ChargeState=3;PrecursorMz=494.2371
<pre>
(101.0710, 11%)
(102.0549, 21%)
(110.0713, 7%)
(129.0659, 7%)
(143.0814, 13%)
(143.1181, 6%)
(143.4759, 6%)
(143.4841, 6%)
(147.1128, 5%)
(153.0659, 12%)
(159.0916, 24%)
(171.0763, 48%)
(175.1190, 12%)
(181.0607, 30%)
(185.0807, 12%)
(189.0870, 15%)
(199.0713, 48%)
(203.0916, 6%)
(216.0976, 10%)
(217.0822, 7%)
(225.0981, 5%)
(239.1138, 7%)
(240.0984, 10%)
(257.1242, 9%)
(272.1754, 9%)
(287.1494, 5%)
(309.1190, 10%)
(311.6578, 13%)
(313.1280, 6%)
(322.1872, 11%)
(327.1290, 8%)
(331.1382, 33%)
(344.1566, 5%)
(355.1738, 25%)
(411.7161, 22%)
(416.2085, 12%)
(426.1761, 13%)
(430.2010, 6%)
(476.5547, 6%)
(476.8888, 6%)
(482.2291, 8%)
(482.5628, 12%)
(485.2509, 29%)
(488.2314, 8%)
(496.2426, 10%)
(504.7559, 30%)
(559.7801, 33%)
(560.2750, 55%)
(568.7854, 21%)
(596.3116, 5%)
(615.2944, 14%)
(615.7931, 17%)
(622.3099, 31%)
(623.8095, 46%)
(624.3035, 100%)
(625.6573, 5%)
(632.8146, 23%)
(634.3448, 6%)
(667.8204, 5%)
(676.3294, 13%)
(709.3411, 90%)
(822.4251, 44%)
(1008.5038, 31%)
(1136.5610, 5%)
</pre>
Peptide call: [Acetyl]-SSQQWISHYFR [85%]
Molecular formula: C68H93N19O19
Monoisotopic mass: 1479.6895 Da
Intensity explained: 71%
Cleavages seen: 10 of 10
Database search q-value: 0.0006
Measured neutral mass: 1479.689 Da
Order not fixed by the main ion series: none
What each peak is:
<pre>
(101.0710, 11%) = Q immonium
(102.0549, 21%) = a1+
(110.0713, 7%) = H immonium
(129.0659, 7%) = ?
(143.0814, 13%) = ?
(143.1181, 6%) = ?
(143.4759, 6%) = ?
(143.4841, 6%) = ?
(147.1128, 5%) = ?
(153.0659, 12%) = ?
(159.0916, 24%) = W immonium
(171.0763, 48%) = ?
(175.1190, 12%) = y1+
(181.0607, 30%) = ?
(185.0807, 12%) = ?
(189.0870, 15%) = a2+
(199.0713, 48%) = b2-H2O+
(203.0916, 6%) = ?
(216.0976, 10%) = int SQ
(217.0822, 7%) = b2+
(225.0981, 5%) = int SH
(239.1138, 7%) = ?
(240.0984, 10%) = ?
(257.1242, 9%) = int QQ
(272.1754, 9%) = ?
(287.1494, 5%) = ?
(309.1190, 10%) = ?
(311.6578, 13%) = y4++
(313.1280, 6%) = ?
(322.1872, 11%) = y2+
(327.1290, 8%) = b3-H2O+
(331.1382, 33%) = ?
(344.1566, 5%) = int SQQ
(355.1738, 25%) = y5++
(411.7161, 22%) = y6++
(416.2085, 12%) = ?
(426.1761, 13%) = ?
(430.2010, 6%) = ?
(476.5547, 6%) = ?
(476.8888, 6%) = ?
(482.2291, 8%) = ?
(482.5628, 12%) = ?
(485.2509, 29%) = y3+
(488.2314, 8%) = p-H2O+++
(496.2426, 10%) = y7-NH3++
(504.7559, 30%) = y7++
(559.7801, 33%) = y8-H2O++
(560.2750, 55%) = y8-NH3++
(568.7854, 21%) = y8++
(596.3116, 5%) = ?
(615.2944, 14%) = ?
(615.7931, 17%) = ?
(622.3099, 31%) = y4+
(623.8095, 46%) = y9-H2O++
(624.3035, 100%) = y9-NH3++
(625.6573, 5%) = ?
(632.8146, 23%) = y9++
(634.3448, 6%) = ?
(667.8204, 5%) = y10-NH3++
(676.3294, 13%) = y10++
(709.3411, 90%) = y5+
(822.4251, 44%) = y6+
(1008.5038, 31%) = y7+
(1136.5610, 5%) = y8+
</pre>

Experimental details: Origin (species): Caenorhabditis elegans. Proteolysis: trypsin. Measured on Orbitrap Ascend.